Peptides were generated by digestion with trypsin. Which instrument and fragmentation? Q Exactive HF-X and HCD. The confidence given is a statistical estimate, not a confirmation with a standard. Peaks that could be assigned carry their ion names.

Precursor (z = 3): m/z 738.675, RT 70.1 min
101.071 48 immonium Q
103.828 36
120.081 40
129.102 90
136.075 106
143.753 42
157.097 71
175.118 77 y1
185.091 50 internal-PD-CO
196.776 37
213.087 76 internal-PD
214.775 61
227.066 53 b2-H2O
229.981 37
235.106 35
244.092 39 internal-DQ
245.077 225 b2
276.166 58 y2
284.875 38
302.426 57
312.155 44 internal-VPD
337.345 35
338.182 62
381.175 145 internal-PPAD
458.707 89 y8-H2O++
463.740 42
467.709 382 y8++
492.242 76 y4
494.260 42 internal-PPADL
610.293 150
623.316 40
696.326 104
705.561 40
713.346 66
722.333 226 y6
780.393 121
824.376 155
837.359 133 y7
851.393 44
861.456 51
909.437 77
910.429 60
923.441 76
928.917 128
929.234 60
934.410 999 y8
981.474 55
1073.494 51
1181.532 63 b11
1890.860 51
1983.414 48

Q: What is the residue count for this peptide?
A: The peptide is 20 residues long.

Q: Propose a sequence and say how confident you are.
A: EDIPPADLSDQVPDTESETR
Confidence in the match: 0.99

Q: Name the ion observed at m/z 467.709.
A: That peak, m/z 467.709, is y8++: the last 8 residues (PDTESETR), charge 2+.

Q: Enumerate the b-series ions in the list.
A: b2 and b11.